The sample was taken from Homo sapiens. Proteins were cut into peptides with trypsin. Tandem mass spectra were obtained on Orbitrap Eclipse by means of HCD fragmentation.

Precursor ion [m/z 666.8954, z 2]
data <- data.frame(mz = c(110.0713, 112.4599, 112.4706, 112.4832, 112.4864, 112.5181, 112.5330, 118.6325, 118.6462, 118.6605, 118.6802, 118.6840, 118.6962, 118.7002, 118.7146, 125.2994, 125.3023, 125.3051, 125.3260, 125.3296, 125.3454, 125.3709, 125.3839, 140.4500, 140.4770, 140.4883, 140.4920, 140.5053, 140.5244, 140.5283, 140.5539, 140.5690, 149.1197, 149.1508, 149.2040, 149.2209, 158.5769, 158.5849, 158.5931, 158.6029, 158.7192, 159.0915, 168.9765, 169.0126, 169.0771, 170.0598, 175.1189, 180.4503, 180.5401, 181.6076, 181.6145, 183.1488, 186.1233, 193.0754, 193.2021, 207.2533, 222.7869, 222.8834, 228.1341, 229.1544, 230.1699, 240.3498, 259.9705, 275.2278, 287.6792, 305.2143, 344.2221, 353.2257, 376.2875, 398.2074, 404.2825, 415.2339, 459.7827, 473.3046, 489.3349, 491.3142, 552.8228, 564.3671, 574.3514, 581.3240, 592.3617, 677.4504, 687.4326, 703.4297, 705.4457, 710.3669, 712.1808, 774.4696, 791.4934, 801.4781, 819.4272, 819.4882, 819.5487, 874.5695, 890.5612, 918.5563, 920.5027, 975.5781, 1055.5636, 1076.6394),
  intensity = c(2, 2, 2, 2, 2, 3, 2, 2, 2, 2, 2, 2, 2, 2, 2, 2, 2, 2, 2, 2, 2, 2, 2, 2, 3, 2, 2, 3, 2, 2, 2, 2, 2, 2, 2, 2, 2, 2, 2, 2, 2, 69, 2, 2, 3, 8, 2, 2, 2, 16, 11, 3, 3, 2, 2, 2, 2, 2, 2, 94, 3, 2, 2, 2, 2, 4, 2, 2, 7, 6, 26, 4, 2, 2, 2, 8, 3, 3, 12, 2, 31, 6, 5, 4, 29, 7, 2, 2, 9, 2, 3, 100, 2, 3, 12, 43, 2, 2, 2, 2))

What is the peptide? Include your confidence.
(tmtpro)-VSTLNVWPL
Match confidence: 0.99

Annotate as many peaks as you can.
819.4882 b5
229.1544 y2
159.0915 W immonium
918.5563 b6
592.3617 b3
705.4457 b4
404.2825 b1
574.3514 b3-H2O
890.5612 a6
791.4934 a5
491.3142 b2
376.2875 a1
677.4504 a4
687.4326 b4-H2O
305.2143 whole tag
415.2339 y3
564.3671 a3
228.1341 int(LN)
473.3046 b2-H2O
801.4781 b5-H2O

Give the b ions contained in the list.
b1, b2, b3, b4, b5 and b6.